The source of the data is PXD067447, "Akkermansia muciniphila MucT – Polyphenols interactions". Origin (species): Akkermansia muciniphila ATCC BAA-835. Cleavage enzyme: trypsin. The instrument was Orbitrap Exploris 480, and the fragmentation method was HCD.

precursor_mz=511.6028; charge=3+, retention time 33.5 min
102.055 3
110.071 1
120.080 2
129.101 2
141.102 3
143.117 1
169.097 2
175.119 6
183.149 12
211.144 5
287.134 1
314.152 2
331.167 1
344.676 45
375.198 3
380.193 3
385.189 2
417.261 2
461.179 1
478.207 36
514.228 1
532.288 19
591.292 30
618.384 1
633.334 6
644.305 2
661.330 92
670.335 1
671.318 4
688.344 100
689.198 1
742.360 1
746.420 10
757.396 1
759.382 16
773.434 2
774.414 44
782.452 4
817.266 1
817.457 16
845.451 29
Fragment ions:
immonium E 102.055
immonium F 120.080
internal-AP-CO 141.102
internal-AP 169.097
y1 175.119
internal-PL-CO 183.149
internal-PL 211.144
y2-NH3 287.134
internal-PLC 314.152
b5^2 331.167
y6^2 344.676
y3 375.198
y7^2 380.193
internal-APLC 385.189
b3 417.261
y4-NH3 461.179
y4 478.207
b4 532.288
y5 591.292
a5 633.334
b5-NH3 644.305
b5 661.330
y6-H2O 670.335
y6-NH3 671.318
y6 688.344
y7-NH3 742.360
a6 746.420
y7 759.382
b6 774.414
a7 817.457
b7 845.451
Call: RLFDEIAPLCAER (99%)
Mods: none | Precursor error: +3.2 ppm | Share of listed intensity explained: 97% | Bond coverage: 9 of 12 | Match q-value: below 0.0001 | Protein's organism: Akkermansia muciniphila | Measured neutral mass: 1531.787 Da | Order not shown by the fragments: R1-F3, A11-E12